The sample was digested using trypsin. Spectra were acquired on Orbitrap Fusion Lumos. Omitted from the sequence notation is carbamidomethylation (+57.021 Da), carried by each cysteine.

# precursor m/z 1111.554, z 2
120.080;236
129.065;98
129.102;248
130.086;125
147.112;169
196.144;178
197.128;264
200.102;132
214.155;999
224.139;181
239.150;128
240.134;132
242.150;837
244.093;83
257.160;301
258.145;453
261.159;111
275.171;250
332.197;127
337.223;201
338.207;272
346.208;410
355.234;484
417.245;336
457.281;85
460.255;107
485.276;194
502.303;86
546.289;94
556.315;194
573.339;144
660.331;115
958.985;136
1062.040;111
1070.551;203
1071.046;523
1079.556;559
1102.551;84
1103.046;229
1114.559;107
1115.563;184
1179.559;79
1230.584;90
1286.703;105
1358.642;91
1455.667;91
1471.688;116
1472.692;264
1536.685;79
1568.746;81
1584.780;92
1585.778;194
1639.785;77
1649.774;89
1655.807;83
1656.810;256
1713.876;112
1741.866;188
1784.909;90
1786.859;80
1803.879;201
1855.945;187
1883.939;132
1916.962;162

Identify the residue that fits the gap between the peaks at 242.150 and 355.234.
The observed gap, 113.084, agrees with the residue mass of leucine or isoleucine (L/I), 113.084.

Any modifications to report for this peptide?
Yes. Modification entry: oxidation on M12.

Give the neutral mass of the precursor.
Applying (m/z − 1.00728) × 2 yields 2221.093 Da.

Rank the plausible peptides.
QILFALNQDRDM[+15.9949]TNEAAQK
Confidence: fairly high

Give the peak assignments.
y(1) 147.112, y(2) 275.171, y(3) 346.208, y(4) 417.245, y(5) 546.289, y(6) 660.331, b(2) 242.150, b(3) 355.234, b(4) 502.303, b(5) 573.339, y(1)-H2O 129.102, y(1)-NH3 130.086, y(2)-H2O 257.160, y(2)-NH3 258.145, b(2)-H2O 224.139, b(3)-H2O 337.223, b(3)-NH3 338.207, b(4)-NH3 485.276, b(5)-NH3 556.315, a(2) 214.155, precursor-H2O++ 1102.551, internal AQ 200.102, internal QD 244.093, internal LF 261.159, internal LFA 332.197, imm(F) 120.080

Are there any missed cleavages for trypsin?
1; cleavage was missed after R10.

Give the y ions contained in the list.
y1, y2, y3, y4, y5 and y6.

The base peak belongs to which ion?
m/z 214.155 corresponds to a(2), i.e. the first 2 residues (QI), charge 1+, minus CO.

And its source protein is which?
Na(+)-translocating NADH-quinone reductase subunit C (nqrC, A0A2M8TJL9), residues 46 to 64.